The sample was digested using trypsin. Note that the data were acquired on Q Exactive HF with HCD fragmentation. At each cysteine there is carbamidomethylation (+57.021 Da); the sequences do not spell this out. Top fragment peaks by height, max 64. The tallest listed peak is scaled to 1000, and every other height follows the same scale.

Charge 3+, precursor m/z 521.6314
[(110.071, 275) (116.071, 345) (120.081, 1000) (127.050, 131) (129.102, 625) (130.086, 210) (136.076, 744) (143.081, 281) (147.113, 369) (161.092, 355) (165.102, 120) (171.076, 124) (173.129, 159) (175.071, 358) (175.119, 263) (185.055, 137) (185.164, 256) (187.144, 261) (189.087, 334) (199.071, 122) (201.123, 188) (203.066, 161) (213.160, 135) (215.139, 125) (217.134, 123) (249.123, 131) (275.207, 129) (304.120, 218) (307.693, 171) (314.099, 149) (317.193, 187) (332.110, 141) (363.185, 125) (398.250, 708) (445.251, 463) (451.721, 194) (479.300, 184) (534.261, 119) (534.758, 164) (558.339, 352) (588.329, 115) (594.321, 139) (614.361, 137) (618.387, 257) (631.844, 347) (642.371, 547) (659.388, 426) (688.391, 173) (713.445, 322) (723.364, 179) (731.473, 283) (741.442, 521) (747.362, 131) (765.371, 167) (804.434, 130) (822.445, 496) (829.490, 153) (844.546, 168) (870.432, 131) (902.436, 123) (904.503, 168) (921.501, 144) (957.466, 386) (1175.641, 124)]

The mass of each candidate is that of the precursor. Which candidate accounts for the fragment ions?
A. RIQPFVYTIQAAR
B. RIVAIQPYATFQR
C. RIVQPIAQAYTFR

A: RIQPFVYTIQAAR. Ion types: b and y; matched: 10 for A, 1 for B and 1 for C.

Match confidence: 99%
Fragment ions: {"120.081": "F immonium", "136.076": "Y immonium", "175.119": "y1", "317.193": "y3", "398.250": "b3", "445.251": "y4", "558.339": "y5", "642.371": "b5", "659.388": "y6", "713.445": "a6", "741.442": "b6", "804.434": "y7-H2O", "822.445": "y7", "904.503": "b7"}